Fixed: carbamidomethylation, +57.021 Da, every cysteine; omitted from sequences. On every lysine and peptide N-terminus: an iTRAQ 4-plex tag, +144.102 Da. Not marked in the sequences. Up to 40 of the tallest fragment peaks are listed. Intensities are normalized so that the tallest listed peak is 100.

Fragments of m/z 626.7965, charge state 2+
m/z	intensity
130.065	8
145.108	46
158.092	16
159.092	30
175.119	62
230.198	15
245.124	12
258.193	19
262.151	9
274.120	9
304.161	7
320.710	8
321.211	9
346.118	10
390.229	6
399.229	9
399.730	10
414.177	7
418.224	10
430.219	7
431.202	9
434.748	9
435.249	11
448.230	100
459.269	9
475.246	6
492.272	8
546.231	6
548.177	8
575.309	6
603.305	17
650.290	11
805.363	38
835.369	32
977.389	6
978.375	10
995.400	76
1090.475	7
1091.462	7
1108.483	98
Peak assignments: 145.108 whole tag, 158.092 y1-NH3, 159.092 immonium W, 175.119 y1, 230.198 a1, 245.124 y2-NH3, 258.193 b1, 262.151 y2, 274.120 internal WS, 346.118 internal CGQ, 390.229 a2, 418.224 b2, 430.219 y3-H2O, 431.202 y3-NH3, 448.230 y3, 475.246 b3, 546.231 y4-NH3, 575.309 a4, 603.305 b4, 650.290 y5, 805.363 b6, 835.369 y7, 977.389 y8-H2O, 978.375 y8-NH3, 995.400 y8
Sequence: LCGQSDWSR
Reliability: near certain
Mods: only the fixed ones; Chemical formula: C49[13C]3H81N16[15N]O17S; Monoisotopic mass: 1251.5788 Da; Precursor mass error: -0.3 ppm; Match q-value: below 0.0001; Source protein: Insulin-like peptide INSL6 (Insl6, Q9QY05); Location: 44-52; Taxon: Mus musculus; Precursor neutral mass: 1251.578 Da; Stretches of unproven order: S5-D6

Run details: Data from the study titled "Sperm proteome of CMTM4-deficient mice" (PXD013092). The sample originates from Mus musculus. Digestion enzyme: trypsin. The data come from Q Exactive.